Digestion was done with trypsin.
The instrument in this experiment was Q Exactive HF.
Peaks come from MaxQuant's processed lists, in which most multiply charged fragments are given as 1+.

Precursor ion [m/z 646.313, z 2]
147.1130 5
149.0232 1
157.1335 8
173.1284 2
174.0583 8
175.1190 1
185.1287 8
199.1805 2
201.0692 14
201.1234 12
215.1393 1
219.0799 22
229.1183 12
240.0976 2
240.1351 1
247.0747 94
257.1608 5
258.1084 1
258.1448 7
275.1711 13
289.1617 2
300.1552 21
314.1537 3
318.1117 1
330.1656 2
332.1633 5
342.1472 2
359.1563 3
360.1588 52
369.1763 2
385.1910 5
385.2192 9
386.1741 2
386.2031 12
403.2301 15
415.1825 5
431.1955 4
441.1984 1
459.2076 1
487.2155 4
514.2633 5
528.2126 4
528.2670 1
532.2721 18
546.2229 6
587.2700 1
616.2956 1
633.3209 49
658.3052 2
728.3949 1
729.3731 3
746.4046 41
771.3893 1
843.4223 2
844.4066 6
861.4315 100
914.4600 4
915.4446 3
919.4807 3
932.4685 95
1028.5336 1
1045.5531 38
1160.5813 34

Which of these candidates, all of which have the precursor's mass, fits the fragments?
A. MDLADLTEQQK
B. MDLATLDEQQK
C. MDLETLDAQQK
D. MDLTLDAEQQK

Chosen: A (MDLADLTEQQK).

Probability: 99%
Interpreted peaks: 147.11 [y1] | 157.13 [internal LA-CO] | 185.13 [internal LA] | 201.12 [internal DL-CO] | 215.14 [internal LT] | 219.08 [a2] | 229.12 [internal DL] | 240.10 [internal EQ-H2O] | 247.07 [b2] | 257.16 [y2-H2O] | 258.11 [internal EQ] | 258.14 [y2-NH3] | 275.17 [y2] | 300.16 [internal DLA] | 330.17 [internal DLT] | 332.16 [a3] | 342.15 [b3-H2O] | 359.16 [internal TEQ] | 360.16 [b3] | 385.22 [y3-H2O] | 386.20 [y3-NH3] | 403.23 [y3] | 415.18 [internal DLAD] | 431.20 [b4] | 459.21 [internal DLTE] | 487.22 [internal TEQQ] | 514.26 [y4-H2O] | 528.21 [b5-H2O] | 532.27 [y4] | 546.22 [b5] | 616.30 [y5-NH3] | 633.32 [y5] | 728.39 [y6-H2O] | 729.37 [y6-NH3] | 746.40 [y6] | 843.42 [y7-H2O] | 844.41 [y7-NH3] | 861.43 [y7] | 914.46 [y8-H2O] | 915.44 [y8-NH3] | 932.47 [y8] | 1028.53 [y9-NH3] | 1045.55 [y9] | 1160.58 [y10]